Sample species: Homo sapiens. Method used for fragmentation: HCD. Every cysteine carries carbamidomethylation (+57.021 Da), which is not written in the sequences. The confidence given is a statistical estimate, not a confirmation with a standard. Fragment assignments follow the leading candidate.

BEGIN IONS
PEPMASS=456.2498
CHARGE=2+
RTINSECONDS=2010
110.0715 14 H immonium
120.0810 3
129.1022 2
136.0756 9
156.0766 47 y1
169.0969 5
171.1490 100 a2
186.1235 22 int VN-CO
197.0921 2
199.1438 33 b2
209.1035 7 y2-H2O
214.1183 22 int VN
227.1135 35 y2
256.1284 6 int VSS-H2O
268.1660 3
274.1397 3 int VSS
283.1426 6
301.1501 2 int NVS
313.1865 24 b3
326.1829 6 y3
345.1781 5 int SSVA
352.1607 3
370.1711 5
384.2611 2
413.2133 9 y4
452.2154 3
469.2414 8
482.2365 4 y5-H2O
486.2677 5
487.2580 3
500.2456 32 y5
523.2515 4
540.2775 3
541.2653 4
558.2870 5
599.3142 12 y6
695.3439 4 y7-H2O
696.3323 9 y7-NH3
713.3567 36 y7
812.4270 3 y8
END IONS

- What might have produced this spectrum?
  VVNVSSVAH, very strong

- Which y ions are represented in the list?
  y1, y2, y3, y4, y5, y6, y7 and y8.

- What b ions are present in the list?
  b2 and b3.